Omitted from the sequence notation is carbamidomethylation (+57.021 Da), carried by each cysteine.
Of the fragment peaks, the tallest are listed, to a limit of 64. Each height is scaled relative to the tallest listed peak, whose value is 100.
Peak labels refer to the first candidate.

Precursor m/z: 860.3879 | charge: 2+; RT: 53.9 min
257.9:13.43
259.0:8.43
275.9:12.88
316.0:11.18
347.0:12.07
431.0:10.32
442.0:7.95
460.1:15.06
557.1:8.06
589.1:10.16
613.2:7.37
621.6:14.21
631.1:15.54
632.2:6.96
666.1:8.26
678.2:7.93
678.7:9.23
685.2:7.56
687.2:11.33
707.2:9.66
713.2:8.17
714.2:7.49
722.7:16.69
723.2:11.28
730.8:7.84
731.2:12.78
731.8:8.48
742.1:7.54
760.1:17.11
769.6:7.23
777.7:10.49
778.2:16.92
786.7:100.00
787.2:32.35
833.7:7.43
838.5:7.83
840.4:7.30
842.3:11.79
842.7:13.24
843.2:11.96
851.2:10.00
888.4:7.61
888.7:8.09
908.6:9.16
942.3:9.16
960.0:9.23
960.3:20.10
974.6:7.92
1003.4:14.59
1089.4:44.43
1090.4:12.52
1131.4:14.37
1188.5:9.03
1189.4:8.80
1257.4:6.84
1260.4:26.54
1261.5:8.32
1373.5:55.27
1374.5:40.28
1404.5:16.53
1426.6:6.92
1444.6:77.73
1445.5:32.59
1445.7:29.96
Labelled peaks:
ion	m/z
y2	275.9
y3	347.0
y4	460.1
y5	589.1
y8	960.3
y9	1089.4
y10	1188.5
y12	1404.5
b2	316.0
b3	431.0
b5	631.1
b6	760.1
b7	888.4
b8	1003.4
b9	1131.4
b10	1260.4
b11	1373.5
b11 2+	687.2
b12	1444.6
b12 2+	722.7
b13 2+	786.7
y2-H2O	257.9
y4-H2O	442.0
y8-H2O	942.3
b5-H2O	613.2
b6-H2O	742.1
b11-H2O 2+	678.2
b12-H2O	1426.6
prec-H2O 2+	851.2
b5 isotope	632.2
y9 isotope	1090.4
b10 isotope	1261.5
b11 isotope	1374.5
b12 isotope	1445.5
Candidate peptides: {"WEDTVEKDQELAQE": 0.99}
Elemental formula: C73H110N18O30
Theoretical neutral mass: 1718.7635 Da
Bond coverage: 12 of 13
Source protein: Nestin (NES, P48681)
Protein's organism: Homo sapiens
Precursor neutral mass: 1718.761 Da
Cleavage: one end was not made by the enzyme

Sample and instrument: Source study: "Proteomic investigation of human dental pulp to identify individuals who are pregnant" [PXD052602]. The sample material stems from Homo sapiens. Experimental condition: material: dental pulp. Proteolytic enzyme: trypsin. Spectra were acquired by CID fragmentation; the instrument was LTQ Orbitrap Elite. Expect fragment mass errors of up to 0.5 m/z.